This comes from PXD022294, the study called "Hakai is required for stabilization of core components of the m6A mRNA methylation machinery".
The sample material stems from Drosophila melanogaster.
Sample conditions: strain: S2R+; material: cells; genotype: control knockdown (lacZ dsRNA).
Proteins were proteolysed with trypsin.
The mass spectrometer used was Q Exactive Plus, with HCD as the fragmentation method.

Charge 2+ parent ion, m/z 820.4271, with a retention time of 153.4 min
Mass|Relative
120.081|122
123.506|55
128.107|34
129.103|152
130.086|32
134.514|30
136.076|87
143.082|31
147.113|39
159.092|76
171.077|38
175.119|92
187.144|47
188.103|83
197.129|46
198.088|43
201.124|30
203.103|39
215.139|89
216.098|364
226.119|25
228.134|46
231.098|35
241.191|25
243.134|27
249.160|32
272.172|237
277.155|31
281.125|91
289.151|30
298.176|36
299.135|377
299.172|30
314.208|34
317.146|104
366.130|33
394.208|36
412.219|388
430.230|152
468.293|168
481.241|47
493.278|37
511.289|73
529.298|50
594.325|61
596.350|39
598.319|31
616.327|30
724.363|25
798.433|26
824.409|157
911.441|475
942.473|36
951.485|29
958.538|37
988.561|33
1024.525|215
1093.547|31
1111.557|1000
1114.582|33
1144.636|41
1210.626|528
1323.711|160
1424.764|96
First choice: NTTLVSLSC(+125.05)QPVPR
Conf.: confident, 99%
Alternative assignments: none found
Modifications: N-ethylmaleimide on C9; Monoisotopic mass: 1638.8399 Da; Precursor mass error: -0.2 ppm; Bonds covered: 11 of 13; Protein match: Cyclin-G-associated kinase (aux, Q9VMY8); Location: 585-598; Species: Drosophila melanogaster; Order not shown by the fragments: N1-T2, P11-V12
Annotation:
175.119	y1+
187.144	int(TL-CO)
188.103	a2+
197.129	int(PV)
198.088	b2-H2O+
201.124	int(SL)
203.103	int(TT)
215.139	int(TL)
216.098	b2+
226.119	int(QP)
272.172	y2+
289.151	a3+
299.135	b3-H2O+
314.208	int(TLV)
317.146	b3+
412.219	b4-H2O+
430.230	b4+
468.293	y4+
511.289	b5-H2O+
529.298	b5+
596.350	y5+
598.319	b6-H2O+
616.327	b6+
798.433	b8-H2O+
824.409	y6+
911.441	y7+
1024.525	y8+
1093.547	y9-H2O+
1111.557	y9+
1210.626	y10+
1323.711	y11+
1424.764	y12+